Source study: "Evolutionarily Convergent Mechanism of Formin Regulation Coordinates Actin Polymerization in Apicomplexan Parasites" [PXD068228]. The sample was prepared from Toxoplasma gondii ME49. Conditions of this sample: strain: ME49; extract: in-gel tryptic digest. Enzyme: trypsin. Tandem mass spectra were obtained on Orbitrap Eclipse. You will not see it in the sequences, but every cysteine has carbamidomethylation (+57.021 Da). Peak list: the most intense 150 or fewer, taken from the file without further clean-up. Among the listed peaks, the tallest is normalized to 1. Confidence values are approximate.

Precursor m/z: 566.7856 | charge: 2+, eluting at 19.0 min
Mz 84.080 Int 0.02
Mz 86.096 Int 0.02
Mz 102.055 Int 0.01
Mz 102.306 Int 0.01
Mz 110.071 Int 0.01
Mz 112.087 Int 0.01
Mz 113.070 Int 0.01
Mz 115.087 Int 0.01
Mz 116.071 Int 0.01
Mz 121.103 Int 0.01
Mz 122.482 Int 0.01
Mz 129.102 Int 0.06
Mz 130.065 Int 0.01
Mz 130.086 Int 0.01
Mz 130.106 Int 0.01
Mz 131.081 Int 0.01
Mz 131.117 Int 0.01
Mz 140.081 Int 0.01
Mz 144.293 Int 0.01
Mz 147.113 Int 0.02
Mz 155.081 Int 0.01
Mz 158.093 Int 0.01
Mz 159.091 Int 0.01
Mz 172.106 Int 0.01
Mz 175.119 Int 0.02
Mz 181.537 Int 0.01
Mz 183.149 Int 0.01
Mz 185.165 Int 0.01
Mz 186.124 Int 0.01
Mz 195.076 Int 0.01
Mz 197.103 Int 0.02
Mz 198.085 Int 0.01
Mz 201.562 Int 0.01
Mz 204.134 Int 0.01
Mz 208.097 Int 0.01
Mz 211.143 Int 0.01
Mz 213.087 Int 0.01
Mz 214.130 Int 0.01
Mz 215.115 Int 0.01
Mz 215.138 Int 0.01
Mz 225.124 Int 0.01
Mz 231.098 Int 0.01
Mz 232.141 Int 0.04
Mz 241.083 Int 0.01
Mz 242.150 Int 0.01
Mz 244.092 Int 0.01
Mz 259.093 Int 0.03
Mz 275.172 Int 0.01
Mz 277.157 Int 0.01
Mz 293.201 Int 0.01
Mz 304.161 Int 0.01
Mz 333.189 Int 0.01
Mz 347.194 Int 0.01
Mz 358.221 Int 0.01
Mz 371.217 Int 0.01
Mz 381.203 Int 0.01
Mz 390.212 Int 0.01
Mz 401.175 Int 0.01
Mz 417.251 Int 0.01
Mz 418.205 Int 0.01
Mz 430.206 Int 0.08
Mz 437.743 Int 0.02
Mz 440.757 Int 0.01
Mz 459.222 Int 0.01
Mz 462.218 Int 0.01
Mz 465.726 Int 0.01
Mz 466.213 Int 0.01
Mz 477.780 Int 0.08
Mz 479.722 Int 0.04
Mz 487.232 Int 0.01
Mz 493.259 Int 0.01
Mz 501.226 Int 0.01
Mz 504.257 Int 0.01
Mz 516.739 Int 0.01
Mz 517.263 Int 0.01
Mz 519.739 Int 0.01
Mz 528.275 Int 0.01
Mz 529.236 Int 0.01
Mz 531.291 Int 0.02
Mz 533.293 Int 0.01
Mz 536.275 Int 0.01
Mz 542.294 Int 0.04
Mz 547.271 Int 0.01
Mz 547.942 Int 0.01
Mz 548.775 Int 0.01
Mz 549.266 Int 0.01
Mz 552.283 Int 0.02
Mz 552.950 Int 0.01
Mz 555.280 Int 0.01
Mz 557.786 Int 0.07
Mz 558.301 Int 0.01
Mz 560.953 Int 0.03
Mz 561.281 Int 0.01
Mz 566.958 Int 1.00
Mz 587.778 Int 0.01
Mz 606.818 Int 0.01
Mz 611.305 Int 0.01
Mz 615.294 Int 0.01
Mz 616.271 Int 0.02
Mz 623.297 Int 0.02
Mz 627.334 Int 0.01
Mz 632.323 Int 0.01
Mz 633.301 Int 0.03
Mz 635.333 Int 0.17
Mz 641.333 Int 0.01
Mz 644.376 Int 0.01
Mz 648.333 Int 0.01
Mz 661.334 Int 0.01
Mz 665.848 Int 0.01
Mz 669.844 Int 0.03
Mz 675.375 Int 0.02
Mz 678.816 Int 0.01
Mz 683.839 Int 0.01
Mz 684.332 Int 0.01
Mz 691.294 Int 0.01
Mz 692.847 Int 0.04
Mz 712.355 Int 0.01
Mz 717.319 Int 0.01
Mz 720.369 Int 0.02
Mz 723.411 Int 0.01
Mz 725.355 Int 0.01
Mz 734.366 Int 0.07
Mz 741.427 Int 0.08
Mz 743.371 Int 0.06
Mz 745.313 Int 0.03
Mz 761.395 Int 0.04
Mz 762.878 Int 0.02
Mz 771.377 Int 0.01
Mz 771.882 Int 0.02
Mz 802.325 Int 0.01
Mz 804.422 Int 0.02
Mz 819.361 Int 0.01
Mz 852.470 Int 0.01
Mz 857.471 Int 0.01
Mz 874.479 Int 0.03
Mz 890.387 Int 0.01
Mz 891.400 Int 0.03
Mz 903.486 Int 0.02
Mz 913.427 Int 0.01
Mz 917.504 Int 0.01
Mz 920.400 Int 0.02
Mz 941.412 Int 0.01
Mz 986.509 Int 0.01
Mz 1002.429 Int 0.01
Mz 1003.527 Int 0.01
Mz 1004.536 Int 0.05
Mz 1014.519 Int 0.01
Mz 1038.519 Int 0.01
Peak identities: {"147.113": "y(1)", "204.134": "y(2)", "390.212": "y(3)", "504.257": "y(4)", "633.301": "y(5)", "761.395": "y(6)", "381.203": "y(6)^2+", "874.479": "y(7)", "437.743": "y(7)^2+", "1003.527": "y(8)", "259.093": "b(2)", "129.102": "y(1)-18", "130.086": "y(1)-17", "186.124": "y(2)-18", "487.232": "y(4)-17", "615.294": "y(5)-18", "616.271": "y(5)-17", "493.259": "y(8)-18^2+", "241.083": "b(2)-18", "611.305": "b(5)-18", "725.355": "b(6)-18", "102.055": "a(1)", "231.098": "a(2)", "557.786": "parent-18^2+", "84.080": "imm. K-17", "86.096": "imm. L/I", "159.091": "imm. W", "130.106": "y(1)-18 M+1"}
Sequence: EEIKENWGK (prob. 99%)
Modifications: none
Formula: C50H77N13O17
Theoretical neutral mass: 1131.5560 Da
Mass error: +0.5 ppm
Species: Toxoplasma gondii
Neutral mass: 1131.557 Da
Order not fixed by the main ion series: none